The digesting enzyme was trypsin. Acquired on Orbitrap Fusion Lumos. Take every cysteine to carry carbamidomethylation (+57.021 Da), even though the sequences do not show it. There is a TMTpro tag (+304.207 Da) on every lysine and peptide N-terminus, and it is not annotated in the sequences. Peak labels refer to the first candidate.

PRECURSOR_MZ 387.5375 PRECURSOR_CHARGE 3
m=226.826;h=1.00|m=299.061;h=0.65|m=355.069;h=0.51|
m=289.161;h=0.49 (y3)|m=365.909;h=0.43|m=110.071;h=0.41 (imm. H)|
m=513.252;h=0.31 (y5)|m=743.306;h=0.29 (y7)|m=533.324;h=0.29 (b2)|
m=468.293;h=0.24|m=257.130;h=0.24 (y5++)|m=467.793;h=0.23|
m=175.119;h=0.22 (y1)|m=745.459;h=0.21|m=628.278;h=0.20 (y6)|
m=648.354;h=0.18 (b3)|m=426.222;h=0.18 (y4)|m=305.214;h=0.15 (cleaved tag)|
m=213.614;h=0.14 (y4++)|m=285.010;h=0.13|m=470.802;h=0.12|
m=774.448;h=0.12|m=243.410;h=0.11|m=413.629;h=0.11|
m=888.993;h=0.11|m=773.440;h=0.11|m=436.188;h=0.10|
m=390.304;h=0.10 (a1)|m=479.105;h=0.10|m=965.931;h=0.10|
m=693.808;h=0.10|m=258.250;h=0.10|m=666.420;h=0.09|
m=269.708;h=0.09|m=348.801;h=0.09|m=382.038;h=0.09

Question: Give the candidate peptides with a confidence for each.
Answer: IDN(deam)SHGGR [very strong]

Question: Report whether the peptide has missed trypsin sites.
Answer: None present.